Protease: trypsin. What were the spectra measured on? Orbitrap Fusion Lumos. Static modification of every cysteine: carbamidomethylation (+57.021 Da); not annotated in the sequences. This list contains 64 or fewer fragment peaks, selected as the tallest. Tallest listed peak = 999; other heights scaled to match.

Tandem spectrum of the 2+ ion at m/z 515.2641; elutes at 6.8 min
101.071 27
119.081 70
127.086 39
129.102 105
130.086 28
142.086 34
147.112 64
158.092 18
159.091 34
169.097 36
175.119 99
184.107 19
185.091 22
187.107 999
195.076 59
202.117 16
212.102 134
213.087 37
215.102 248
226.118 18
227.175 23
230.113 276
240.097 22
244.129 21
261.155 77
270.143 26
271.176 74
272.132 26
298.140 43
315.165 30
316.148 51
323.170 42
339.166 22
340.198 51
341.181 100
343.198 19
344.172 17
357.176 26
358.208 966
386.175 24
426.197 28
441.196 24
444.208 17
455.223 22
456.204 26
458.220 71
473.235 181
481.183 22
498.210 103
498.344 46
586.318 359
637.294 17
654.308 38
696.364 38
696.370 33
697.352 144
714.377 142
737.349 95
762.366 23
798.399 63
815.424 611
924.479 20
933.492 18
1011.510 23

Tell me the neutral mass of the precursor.
From (m/z − 1.00728) × 2 we get 1028.514 Da.

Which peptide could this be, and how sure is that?
DVTQLDPNK 99%

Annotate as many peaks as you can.
mz,ion
101.071,imm. Q
129.102,y1-H2O
130.086,y1-NH3
147.112,y1
184.107,int PN-CO
185.091,int DP-CO
187.107,a2
202.117,int TQ-CO
212.102,int PN
213.087,int DP
215.102,b2
230.113,int TQ
244.129,y2-NH3
261.155,y2
298.140,b3-H2O
316.148,b3
340.198,y3-H2O
341.181,y3-NH3
343.198,int TQL
357.176,int QLD
358.208,y3
426.197,b4-H2O
444.208,b4
455.223,y4-H2O
456.204,y4-NH3
458.220,int TQLD
473.235,y4
586.318,y5
654.308,b6-H2O
696.370,y6-H2O
697.352,y6-NH3
714.377,y6
798.399,y7-NH3
815.424,y7

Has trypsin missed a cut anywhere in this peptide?
It has none.

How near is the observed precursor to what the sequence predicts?
Calculated m/z 515.2642 implies an error of -0.2 ppm.

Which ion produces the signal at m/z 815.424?
m/z 815.424, ion y7, the last 7 residues (TQLDPNK), charge 1+.

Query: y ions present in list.
y1, y2, y3, y4, y5, y6 and y7.